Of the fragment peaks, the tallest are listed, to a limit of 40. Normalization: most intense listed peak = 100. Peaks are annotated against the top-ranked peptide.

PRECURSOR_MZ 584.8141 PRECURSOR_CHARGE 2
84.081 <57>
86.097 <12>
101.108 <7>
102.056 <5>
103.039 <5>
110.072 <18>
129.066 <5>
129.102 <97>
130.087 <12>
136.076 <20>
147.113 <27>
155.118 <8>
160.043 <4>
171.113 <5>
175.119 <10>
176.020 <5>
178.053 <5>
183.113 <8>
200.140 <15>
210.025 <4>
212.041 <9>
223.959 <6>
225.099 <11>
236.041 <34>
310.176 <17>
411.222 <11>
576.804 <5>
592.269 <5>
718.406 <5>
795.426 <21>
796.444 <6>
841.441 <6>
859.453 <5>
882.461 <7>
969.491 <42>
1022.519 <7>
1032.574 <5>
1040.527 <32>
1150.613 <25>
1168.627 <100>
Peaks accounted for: 147.11 -> y1 +K, 310.18 -> y2 +Y, 411.22 -> y3 +T, 795.43 -> y7, 882.46 -> y8 +S, 969.49 -> y9 +S, 1040.53 -> y10 +A, 200.14 -> b2 +KA, 859.45 -> b9, 1022.52 -> b10 +Y, 129.10 -> y1-H2O, 130.09 -> y1-NH3, 183.11 -> b2-NH3, 841.44 -> b9-H2O, 101.11 -> a1, 1168.63 -> p, 84.08 -> Imm-K-NH3, 86.10 -> Imm-L/I, 136.08 -> Imm-Y
Best match: KASSPSSLTYK, probability 99%
Mods: none | Molecular formula: C51H85N13O18 | Calculated monoisotopic mass: 1167.6136 Da | Precursor mass error: +0.1 ppm | Matched intensity: 73% | Bonds covered: 7 of 10 | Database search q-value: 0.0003 | From protein: Histone H1 (HHO1, P53551) | Taxon: Saccharomyces cerevisiae

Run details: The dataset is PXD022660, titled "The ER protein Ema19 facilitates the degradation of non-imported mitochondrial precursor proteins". Species listed for the study: Chlamydomonas reinhardtii and Saccharomyces cerevisiae. The sample: material: cell lysate; medium: full medium with 2% glucose; extract: GFP-Trap co-immunoprecipitation, on-bead tryptic digest. The peptides result from digestion with trypsin. The peptides were measured on Q Exactive HF. The software merged each recognised isotope cluster into one peak at charge 1.